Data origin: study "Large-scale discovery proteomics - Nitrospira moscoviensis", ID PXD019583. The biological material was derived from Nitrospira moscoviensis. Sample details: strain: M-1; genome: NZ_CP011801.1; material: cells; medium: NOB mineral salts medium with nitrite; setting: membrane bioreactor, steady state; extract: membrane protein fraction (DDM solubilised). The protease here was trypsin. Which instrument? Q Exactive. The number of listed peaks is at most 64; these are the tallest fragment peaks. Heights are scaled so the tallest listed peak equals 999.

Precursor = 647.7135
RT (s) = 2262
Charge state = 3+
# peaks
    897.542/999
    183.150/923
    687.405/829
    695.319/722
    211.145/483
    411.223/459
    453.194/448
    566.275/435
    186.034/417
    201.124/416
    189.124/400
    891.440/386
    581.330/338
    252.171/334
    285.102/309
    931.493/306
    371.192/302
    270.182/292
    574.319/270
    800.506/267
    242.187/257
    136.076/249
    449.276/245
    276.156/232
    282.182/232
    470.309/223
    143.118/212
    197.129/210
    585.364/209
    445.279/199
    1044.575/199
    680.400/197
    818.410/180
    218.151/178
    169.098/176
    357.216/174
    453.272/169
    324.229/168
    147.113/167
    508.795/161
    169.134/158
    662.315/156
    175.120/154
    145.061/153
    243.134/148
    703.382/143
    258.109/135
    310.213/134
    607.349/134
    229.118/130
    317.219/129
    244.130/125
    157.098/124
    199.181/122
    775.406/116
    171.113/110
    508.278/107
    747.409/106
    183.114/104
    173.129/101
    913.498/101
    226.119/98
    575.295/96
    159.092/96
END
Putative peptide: (fo)-KISSMKDLLPILEQVAK [strong]
Modifications: formylation on the N-terminus | Precursor error: +8.8 ppm | Explained intensity: 40% | Source protein: Chaperonin GroEL (groEL, A0A0K2G9S5) | Protein's organism: Nitrospira moscoviensis
Peak annotations: 147.113 is y1; 157.098 is b1; 201.124 is y2-NH3; 218.151 is y2; 242.187 is a2; 252.171 is b2-H2O; 270.182 is b2; 317.219 is y3; 324.229 is internal LLP; 357.216 is b3; 371.192 is internal LEQ; 445.279 is y4; 449.276 is y8²⁺; 453.272 is internal PILE; 574.319 is y5; 581.330 is internal PILEQ; 680.400 is internal PILEQV; 687.405 is y6; 703.382 is b6; 818.410 is b7; 897.542 is y8; 931.493 is b8; 1044.575 is b9